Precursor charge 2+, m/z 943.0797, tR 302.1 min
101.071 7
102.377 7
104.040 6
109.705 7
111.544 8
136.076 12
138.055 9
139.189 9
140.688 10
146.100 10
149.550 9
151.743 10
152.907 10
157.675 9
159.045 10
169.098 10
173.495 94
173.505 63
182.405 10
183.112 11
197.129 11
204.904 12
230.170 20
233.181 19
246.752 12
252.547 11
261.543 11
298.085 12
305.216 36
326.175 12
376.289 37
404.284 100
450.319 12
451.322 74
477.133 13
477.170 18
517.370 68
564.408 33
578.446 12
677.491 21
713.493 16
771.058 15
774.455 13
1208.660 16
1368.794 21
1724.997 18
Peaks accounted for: y1 = 451.322, y2 = 564.408, y3 = 677.491, y9 = 1368.794, b1 = 404.284, b2 = 517.370, b4 = 713.493, a1 = 376.289, PV internal = 197.129, Y immonium = 136.076, tag ion = 305.216
Ranking:
1) [TMTpro]-VLPVYMNSLLK[TMTpro] | 0.99
Elemental formula: C76[13C]14H151N15[15N]4O21S
Share of listed intensity explained: 44%
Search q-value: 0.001
Taxon: Mus musculus
Measured neutral mass: 1884.145 Da

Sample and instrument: The biological material was derived from Mus musculus. Proteins were subjected to digestion with trypsin. Fragmentation by HCD; spectra measured on Orbitrap Fusion.